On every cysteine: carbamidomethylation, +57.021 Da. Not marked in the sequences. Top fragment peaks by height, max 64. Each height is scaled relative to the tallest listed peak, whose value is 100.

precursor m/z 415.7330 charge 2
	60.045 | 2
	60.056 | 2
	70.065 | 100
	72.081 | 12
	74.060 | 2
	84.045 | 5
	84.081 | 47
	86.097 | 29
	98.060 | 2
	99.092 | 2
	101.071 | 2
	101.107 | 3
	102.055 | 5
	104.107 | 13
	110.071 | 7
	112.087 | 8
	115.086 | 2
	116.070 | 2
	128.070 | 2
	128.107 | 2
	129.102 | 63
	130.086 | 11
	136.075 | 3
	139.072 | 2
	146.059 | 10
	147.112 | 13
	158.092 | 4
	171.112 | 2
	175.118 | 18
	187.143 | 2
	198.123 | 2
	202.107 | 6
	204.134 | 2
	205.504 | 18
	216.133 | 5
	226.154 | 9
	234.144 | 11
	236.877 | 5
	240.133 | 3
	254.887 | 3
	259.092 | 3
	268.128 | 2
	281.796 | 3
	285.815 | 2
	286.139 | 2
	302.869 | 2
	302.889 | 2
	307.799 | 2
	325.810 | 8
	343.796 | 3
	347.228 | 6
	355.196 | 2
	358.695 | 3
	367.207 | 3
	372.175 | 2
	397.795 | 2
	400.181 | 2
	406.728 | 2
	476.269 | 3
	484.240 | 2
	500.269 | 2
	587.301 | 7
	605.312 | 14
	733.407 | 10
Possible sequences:
1. PKEESLK, 85%
Chemical formula: C36H63N9O13
Intensity explained: 65%
Backbone bonds with an ion: 6 of 6
Identified fragments: 147.112 = y1; 347.228 = y3; 476.269 = y4; 605.312 = y5; 733.407 = y6; 367.207 = y6++; 226.154 = b2; 355.196 = b3; 484.240 = b4; 286.139 = b5++; 129.102 = y1-H2O; 130.086 = y1-NH3; 587.301 = y5-H2O; 358.695 = y6-NH3++; 406.728 = precursor-H2O++; 259.092 = internal EE; 60.045 = imm S; 70.065 = imm P; 84.045 = imm E-H2O; 84.081 = imm K-NH3; 86.097 = imm L/I; 101.107 = imm K; 102.055 = imm E

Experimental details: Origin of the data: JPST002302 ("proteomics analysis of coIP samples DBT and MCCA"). Sample species: Mus musculus. Sample conditions: genotype: wild type; treatment: anti-MCCA antibody pull-down. Enzyme: trypsin. Fragmentation was carried out by HCD, with Q Exactive as the instrument.